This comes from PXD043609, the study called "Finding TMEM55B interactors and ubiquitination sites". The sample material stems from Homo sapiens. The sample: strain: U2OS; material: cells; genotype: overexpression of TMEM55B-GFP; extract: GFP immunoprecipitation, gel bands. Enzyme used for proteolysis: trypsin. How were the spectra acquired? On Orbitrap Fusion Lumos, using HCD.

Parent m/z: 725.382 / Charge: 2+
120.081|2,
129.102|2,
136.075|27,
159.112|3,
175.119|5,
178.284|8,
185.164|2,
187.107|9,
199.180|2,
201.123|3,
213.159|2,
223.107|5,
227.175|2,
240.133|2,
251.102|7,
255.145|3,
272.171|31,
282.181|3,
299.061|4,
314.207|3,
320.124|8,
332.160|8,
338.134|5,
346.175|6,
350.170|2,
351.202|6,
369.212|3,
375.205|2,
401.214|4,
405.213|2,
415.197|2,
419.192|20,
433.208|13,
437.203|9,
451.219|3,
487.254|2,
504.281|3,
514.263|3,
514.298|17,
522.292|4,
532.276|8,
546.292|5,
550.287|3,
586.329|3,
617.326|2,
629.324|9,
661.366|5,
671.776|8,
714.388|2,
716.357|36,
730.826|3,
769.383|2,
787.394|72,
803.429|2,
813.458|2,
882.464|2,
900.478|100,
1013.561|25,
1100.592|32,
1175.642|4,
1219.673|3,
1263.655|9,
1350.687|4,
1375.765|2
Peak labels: 175.119 y1; 272.171 y2; 401.214 y3; 514.298 y4; 629.324 y5; 716.357 y6; 787.394 y7; 900.478 y8; 1013.561 y9; 1100.592 y10; 1263.655 y11; 1350.687 y12; 187.107 b2; 350.170 b3; 437.203 b4; 550.287 b5; 255.145 y2-17; 769.383 y7-18; 882.464 y8-18; 332.160 b3-18; 419.192 b4-18; 532.276 b5-18; 803.429 b8-18; 159.112 a2; 522.292 a5; 199.180 int. IL-28; 201.123 int. SI; 223.107 int. SY-28; 227.175 int. IL; 251.102 int. SY; 314.207 int. SIL; 320.124 int. SYS-18; 338.134 int. SYS; 451.219 int. SYSI; 136.075 immonium Y
Peptide: VSYSILASDLEPR
Posterior probability: 99%
Modifications: none
Chemical formula: C64H104N16O22
Calculated mass: 1448.7511 Da
Backbone bonds with an ion: 12 of 12
From protein: Protocadherin gamma-B1 (PCDHGB1, Q9Y5G3)
Species: Homo sapiens
Observed mass: 1448.749 Da
Order taken from the database: none